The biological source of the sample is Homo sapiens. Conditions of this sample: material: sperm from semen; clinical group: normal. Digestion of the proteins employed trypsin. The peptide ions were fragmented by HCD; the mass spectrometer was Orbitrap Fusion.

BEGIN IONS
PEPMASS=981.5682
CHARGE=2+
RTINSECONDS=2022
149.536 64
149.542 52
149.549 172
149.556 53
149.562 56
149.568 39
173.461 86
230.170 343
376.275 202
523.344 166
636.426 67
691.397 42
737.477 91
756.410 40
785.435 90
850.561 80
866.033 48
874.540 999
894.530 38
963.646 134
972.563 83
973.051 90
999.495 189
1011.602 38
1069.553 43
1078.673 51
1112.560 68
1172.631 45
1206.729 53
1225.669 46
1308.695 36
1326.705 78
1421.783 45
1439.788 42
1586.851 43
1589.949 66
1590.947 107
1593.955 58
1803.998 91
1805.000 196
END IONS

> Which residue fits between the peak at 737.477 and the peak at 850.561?
With a residue mass of 113.084, leucine or isoleucine (L/I) matches the gap of 113.084.

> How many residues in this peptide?
The peptide is 13 residues long.

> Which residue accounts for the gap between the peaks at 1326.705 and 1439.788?
The residue matching the gap of 113.083 is leucine or isoleucine (L/I), residue mass 113.084.

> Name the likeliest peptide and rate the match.
[Acetyl]-GDPSK[TMT6plex]QDILTIFK[TMT6plex]
Certainty: 0.99

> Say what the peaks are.
376.275: y1, 523.344: y2, 636.426: y3, 737.477: y4, 850.561: y5, 963.646: y6, 1078.673: y7, 1206.729: y8, 874.540: y11 2+, 756.410: b5, 999.495: b7, 1225.669: b9, 1326.705: b10, 1439.788: b11, 1586.851: b12, 866.033: y11-NH3 2+, 1308.695: b10-H2O, 1421.783: b11-H2O, 972.563: p-H2O 2+, 973.051: p-NH3 2+, 785.435: int PSK[TMT6plex]QD, 230.170: whole tag

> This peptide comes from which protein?
ADP-ribosylation factor GTPase-activating protein 3 (ARFGAP3, Q9NP61), residues 2 to 14.